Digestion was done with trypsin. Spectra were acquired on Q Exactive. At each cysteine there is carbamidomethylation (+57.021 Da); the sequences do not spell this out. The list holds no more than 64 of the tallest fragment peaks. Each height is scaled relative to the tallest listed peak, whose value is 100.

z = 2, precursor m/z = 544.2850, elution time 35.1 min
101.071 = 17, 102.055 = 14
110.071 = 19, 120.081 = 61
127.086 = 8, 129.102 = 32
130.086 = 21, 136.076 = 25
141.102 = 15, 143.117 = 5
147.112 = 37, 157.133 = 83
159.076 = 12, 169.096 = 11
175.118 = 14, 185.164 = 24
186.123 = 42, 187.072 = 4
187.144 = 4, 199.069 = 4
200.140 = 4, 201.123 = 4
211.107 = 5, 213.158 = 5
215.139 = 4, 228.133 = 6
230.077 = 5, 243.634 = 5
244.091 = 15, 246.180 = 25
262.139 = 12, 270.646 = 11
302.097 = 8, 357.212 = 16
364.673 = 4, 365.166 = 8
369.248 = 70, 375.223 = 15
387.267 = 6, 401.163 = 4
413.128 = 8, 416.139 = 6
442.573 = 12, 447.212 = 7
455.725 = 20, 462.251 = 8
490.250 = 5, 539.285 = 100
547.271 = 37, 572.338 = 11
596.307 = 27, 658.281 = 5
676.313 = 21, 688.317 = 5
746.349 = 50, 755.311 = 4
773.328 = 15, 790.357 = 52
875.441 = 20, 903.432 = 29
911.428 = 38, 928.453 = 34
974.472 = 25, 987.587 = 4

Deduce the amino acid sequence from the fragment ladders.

The precursor sits at m/z 544.2850 with charge 2+, so the neutral mass is 1086.555 Da.

Starting from water plus a proton (19.018), the y series reads from the C-terminus:
y1 147.112: +128.094 = K
y2 246.180: +99.068 = V
y3 375.223: +129.043 = E
y4 490.250: +115.027 = D
y5 547.271: +57.021 = G
y6 676.313: +129.042 = E
y7 790.357: +114.044 = N
y8 903.432: +113.075 = L/I
y9 974.472: +71.040 = A
The last y ion falls 113.09 short of MH+, which corresponds to L/I

Matched peptide: IAINEGDEVK. Calculated mass: 1086.556 Da. Note that the steps do not separate L from I.

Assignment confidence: near certain
Peak identities:
ion	m/z
Imm-E	102.055
y1-H2O	129.102
y1-NH3	130.086
y1	147.112
a2	157.133
y2	246.180
int EGD	302.097
y3-H2O	357.212
y3	375.223
int GDEV	401.163
int NEGD	416.139
y4	490.250
y5	547.271
y6	676.313
y7-NH3	773.328
y7	790.357
y8	903.432
y9	974.472